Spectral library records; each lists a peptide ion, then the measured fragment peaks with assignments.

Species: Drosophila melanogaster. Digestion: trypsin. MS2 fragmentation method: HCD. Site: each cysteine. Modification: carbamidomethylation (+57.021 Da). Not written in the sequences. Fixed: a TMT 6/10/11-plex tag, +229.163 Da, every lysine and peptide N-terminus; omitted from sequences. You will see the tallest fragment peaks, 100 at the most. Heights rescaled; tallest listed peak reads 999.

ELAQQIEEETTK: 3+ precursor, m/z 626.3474
• 101.071 → 163 <Imm-Q>
• 106.120 → 98
• 106.124 → 148
• 109.321 → 100
• 113.077 → 98
• 120.742 → 118
• 120.746 → 105
• 122.071 → 93
• 124.758 → 98
• 136.076 → 113
• 138.610 → 180
• 138.616 → 114
• 147.539 → 98
• 155.118 → 110
• 160.743 → 103
• 160.756 → 160
• 161.241 → 96
• 164.988 → 101
• 175.119 → 319
• 188.642 → 95 <y1++>
• 188.678 → 91
• 195.077 → 121
• 197.128 → 135
• 210.160 → 162
• 224.527 → 129
• 227.061 → 122
• 230.150 → 235
• 230.170 → 674 <intact tag>
• 231.098 → 121
• 233.129 → 337
• 234.638 → 107
• 239.150 → 263
• 240.098 → 173
• 247.913 → 112
• 256.166 → 184
• 259.092 → 140
• 261.123 → 309
• 301.973 → 439
• 301.984 → 243
• 302.588 → 92
• 311.207 → 103
• 329.219 → 108
• 330.280 → 90
• 331.218 → 180 <a1>
• 359.213 → 423 <b1>
• 376.276 → 347 <y1>
• 444.302 → 146 <a2>
• 472.297 → 774 <b2>
• 477.323 → 163 <y2>
• 499.266 → 139
• 515.339 → 121 <a3>
• 523.225 → 96
• 538.007 → 104
• 543.334 → 999 <b3>
• 560.361 → 183 <y3-H2O>
• 578.371 → 154 <y3>
• 671.393 → 445 <b4>
• 688.421 → 144
• 773.497 → 99
• 799.450 → 366 <b5>
• 804.057 → 98
• 810.450 → 202
• 813.740 → 113
• 838.896 → 111
• 868.022 → 123
• 936.225 → 118
• 1488.090 → 105
Confidence: high